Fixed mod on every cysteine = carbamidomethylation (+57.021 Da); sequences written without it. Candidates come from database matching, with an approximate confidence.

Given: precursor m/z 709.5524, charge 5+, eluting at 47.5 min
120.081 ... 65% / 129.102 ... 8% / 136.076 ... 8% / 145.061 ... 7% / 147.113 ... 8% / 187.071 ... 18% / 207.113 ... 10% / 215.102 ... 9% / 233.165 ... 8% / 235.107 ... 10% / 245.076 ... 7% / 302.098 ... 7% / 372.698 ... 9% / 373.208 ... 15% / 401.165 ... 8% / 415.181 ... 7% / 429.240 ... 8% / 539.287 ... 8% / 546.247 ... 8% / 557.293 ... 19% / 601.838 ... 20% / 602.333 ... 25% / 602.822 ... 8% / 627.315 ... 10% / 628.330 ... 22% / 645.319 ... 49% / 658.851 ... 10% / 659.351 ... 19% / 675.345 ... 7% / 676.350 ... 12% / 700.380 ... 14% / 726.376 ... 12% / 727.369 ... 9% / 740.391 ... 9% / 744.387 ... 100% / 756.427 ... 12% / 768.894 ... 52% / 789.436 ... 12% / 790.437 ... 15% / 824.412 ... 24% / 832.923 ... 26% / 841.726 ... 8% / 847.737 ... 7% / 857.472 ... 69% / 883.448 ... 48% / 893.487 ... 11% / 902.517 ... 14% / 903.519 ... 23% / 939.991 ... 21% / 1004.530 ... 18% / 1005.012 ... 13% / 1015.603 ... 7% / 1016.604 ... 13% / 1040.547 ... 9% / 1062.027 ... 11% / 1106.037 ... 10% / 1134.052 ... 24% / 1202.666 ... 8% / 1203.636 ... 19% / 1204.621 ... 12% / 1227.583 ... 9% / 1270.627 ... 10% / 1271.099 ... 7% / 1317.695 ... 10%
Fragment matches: 120.08 -> immonium F; 129.10 -> y1-H2O; 136.08 -> immonium Y; 145.06 -> internal-SG; 147.11 -> y1; 187.07 -> internal-GE; 207.11 -> internal-FS-CO; 235.11 -> internal-FS; 245.08 -> internal-DE; 372.70 -> b7²⁺; 373.21 -> y3; 429.24 -> b8²⁺; 539.29 -> y5-H2O; 546.25 -> b5; 557.29 -> y5; 627.32 -> b6-H2O; 628.33 -> y6; 645.32 -> b6; 658.85 -> y11²⁺; 726.38 -> b7-H2O; 727.37 -> b7-NH3; 740.39 -> y12²⁺; 744.39 -> b7; 756.43 -> y7; 768.89 -> y13²⁺; 824.41 -> y14-NH3²⁺; 832.92 -> y14²⁺; 857.47 -> b8; 883.45 -> y15²⁺; 893.49 -> y8; 939.99 -> y16²⁺; 1040.55 -> y9; 1062.03 -> y18²⁺; 1134.05 -> y20²⁺
Likeliest peptide: KNTDSVVIFSGEGSDELTQGYIYFHKAPSPEK (0.99)
Chemical formula: C159H239N39O53 | Theoretical neutral mass: 3542.7205 Da | Mass error: +1.4 ppm | Matched intensity: 67% | Cleavages seen: 19 of 31 | From protein: Asparagine synthetase [glutamine-hydrolyzing] (ASNS, P08243) | Location: 354-385 | Species: Homo sapiens | Observed mass: 3542.726 Da

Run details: The biological material was derived from Homo sapiens. enzyme=trypsin. Fragment ions were generated by HCD.